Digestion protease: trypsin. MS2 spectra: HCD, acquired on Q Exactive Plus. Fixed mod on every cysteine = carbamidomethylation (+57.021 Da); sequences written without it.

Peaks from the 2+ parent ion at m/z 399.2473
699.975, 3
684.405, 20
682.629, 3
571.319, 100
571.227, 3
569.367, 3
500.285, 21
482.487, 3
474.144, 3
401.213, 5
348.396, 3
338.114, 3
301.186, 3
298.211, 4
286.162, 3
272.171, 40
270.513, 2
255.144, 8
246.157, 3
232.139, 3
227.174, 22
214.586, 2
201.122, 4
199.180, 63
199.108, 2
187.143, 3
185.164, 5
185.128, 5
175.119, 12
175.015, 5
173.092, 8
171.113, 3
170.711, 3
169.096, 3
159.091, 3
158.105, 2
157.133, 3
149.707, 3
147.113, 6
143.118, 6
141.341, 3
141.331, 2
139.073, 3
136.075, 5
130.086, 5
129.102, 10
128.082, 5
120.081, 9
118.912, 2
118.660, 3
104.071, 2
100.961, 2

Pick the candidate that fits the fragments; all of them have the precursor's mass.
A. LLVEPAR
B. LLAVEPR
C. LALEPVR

Final answer: B, LLAVEPR. How many b and y ions match? 6 for A, 9 for B and 5 for C.

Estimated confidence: secure, 99%
Marked peaks: y1 +R at 175.12, y2 +P at 272.17, y3 +E at 401.21, y4 +V at 500.29, y5 +A at 571.32, y5 2+ at 286.16, y6 +L at 684.41, b2 +LL at 227.17, b3 +A at 298.21, y2-NH3 at 255.14, a2 at 199.18, internal AV-CO at 143.12, internal LA-CO at 157.13, internal AV at 171.11, internal LA at 185.13